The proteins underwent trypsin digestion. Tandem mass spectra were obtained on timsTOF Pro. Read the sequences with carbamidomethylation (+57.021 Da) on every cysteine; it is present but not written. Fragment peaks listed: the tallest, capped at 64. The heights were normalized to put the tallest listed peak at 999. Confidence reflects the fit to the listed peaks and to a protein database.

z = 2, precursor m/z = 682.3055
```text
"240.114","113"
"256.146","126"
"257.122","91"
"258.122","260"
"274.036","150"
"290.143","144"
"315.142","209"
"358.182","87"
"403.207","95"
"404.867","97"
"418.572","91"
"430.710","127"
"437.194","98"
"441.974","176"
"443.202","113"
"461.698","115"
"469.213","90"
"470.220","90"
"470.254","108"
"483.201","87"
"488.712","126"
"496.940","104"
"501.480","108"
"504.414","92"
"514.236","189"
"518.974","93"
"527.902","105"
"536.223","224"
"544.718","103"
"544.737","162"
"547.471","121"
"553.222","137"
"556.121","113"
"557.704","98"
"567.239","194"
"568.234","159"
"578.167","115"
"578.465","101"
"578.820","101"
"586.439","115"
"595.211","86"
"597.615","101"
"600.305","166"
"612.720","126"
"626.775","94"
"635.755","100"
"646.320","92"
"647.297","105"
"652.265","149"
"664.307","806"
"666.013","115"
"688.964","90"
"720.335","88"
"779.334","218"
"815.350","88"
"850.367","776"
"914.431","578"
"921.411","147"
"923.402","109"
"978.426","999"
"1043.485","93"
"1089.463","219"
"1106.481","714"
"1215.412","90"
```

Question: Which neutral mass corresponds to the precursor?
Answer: First m/z − 1.00728, then × 2: 1362.596 Da.

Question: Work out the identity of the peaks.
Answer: 290.143 = y2 | 664.307 = y6 | 779.334 = y7 | 850.367 = y8 | 921.411 = y9 | 978.426 = y10 | 1106.481 = y11 | 258.122 = b2 | 443.202 = b4 | 514.236 = b5 | 600.305 = y6-CH4SO | 914.431 = y10-CH4SO | 1089.463 = y11-NH3 | 544.737 = y11-H2O++ | 240.114 = b2-H2O | 358.182 = a3 | 257.122 = internal QGA | 315.142 = internal WQ

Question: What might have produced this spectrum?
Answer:
#1 AWQGAADGGLM(ox)DR, probability 0.99

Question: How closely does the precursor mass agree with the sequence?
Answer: The theoretical m/z is 682.3066, which gives an error of -1.6 ppm.